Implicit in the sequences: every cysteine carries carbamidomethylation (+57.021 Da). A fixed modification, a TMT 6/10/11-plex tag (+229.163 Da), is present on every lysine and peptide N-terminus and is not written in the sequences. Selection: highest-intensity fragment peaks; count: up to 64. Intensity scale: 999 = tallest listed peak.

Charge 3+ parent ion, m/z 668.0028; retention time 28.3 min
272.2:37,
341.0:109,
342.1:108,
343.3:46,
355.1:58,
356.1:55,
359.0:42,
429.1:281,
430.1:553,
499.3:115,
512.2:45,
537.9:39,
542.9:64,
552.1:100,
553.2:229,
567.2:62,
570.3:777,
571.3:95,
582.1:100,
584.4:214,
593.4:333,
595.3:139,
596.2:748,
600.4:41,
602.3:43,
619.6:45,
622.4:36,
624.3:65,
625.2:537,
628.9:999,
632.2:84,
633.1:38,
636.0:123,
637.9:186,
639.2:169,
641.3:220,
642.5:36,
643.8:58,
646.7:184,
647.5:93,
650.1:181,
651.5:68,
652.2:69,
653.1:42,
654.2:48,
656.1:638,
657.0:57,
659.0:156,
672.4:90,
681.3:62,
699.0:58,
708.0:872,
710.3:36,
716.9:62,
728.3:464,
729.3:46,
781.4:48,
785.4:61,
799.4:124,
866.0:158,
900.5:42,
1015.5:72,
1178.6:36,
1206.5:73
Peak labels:
272.2: y2
570.3: y5
641.3: y6
728.3: y7
799.4: y8
900.5: y9
343.3: b1
785.4: b5
1015.5: b7
552.1: b8++
602.3: b9++
637.9: b10++
681.3: b11++
716.9: b12++
866.0: b15++
553.2: y5-NH3
624.3: y6-NH3
710.3: y7-H2O
781.4: y8-H2O
600.4: y12-H2O++
542.9: b8-H2O++
593.4: b9-H2O++
628.9: b10-H2O++
672.4: b11-H2O++
708.0: b12-H2O++
571.3: y5 13C
729.3: y7 13C
ID: IPESETESTASAPNSPR
Chance of being right: 99%
Competing matches: -
Modifications: only the fixed ones; Calculated monoisotopic mass: 2000.9854 Da; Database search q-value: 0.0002; Organism: Homo sapiens

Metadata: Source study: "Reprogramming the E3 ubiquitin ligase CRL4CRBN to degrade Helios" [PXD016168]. The sample was taken from Homo sapiens. The sample: run type: fraction series; strain: Jurkat; material: cells; health: T-cell acute lymphoblastic leukemia cell line; time: 4 hours; tmt channels: vehicle (DMSO) x3, ALV1 1 µM, ALV2 1 µM; fraction: 4. Enzyme: trypsin. Fragment spectra were generated by CID and measured on Orbitrap Fusion Lumos. Fragment tolerance: 0.5 m/z.